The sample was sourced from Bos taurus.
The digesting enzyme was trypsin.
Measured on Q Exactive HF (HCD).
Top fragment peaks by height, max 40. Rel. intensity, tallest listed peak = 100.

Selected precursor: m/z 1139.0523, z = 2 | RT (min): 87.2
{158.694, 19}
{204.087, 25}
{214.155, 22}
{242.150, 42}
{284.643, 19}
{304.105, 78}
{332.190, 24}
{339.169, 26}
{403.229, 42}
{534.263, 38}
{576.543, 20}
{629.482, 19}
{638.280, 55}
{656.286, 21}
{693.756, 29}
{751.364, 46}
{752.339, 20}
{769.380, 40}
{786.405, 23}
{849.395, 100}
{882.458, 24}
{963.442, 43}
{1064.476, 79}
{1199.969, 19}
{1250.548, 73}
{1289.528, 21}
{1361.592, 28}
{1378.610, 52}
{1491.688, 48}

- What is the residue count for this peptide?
  The peptide has 20 residues.

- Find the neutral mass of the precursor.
  Neutral mass = 2 × (m/z − 1.00728) = 2276.090 Da.

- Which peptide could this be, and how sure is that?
  1. QLNSETLLQWTNPSMMANAK | 99%

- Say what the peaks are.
  a2 214.155, b2 242.150, y3 332.190, b3-NH3 339.169, y4 403.229, y5 534.263, b6-NH3 656.286, y7 752.339, b7-NH3 769.380, b7 786.405, y8 849.395, b8-NH3 882.458, y9 963.442, y10 1064.476, y11 1250.548, y12-NH3 1361.592, y12 1378.610, y13 1491.688

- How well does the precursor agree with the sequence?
  The error is -1.3 ppm, given a calculated m/z of 1139.0537.

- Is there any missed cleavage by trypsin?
  No, none.

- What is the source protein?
  Serpin B5 (SERPINB5, A0A3Q1NF64), residues 293 to 312.

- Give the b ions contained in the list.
  b2 and b7.